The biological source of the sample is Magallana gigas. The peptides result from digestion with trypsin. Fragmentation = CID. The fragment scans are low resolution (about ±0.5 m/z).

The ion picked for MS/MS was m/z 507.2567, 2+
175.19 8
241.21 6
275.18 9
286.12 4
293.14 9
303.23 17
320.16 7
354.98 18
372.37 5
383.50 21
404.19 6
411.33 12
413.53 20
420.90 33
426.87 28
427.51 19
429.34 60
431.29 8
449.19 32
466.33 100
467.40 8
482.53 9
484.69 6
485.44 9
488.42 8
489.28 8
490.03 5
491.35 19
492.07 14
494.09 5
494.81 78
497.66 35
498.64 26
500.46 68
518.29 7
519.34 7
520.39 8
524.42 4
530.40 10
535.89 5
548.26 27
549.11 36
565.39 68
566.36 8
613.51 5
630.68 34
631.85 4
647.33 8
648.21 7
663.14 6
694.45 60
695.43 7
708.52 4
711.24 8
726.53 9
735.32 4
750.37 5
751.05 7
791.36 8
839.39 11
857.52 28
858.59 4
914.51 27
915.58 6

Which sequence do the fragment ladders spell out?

Taking the precursor at m/z 507.2567 with its charge of 2+, we get a neutral mass of 1012.499 Da.

y series, C-terminal end first, starting from the mass of water plus a proton (19.018):
y1 175.19: +156.17 = R
y2 303.23: +128.04 = K/Q
y3 466.33: +163.10 = Y
y4 565.39: +99.06 = V
y5 694.45: +129.06 = E
y6 857.52: +163.07 = Y
y7 914.51: +56.99 = G
Final y -> MH+: 99.00 = V

Reading from the N-terminal end, the b series starts at a proton (1.007):
b? 320.16: +319.15 = a gap, perhaps R + Y
b? 449.19: +129.03 = E
b? 548.26: +99.07 = V
b? 839.39: +291.13 = a gap, perhaps K/Q + Y
Step from the last b ion to MH+ less water: 156.11 = R

The peptide VGYEVYQR is the match, with a theoretical mass of 1012.498 Da. These steps cannot tell K from Q.

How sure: 0.99
Assignments:
y1	175.19
y2-NH3	286.12
y2	303.23
b3	320.16
y6^2	429.34
b4-H2O	431.29
b4	449.19
y3	466.33
y3 M+1	467.40
a5	520.39
b5-H2O	530.40
b5	548.26
y4	565.39
y4 M+1	566.36
y5	694.45
y5 M+1	695.43
b7	839.39
y6	857.52
y6 M+1	858.59
y7	914.51
y7 M+1	915.58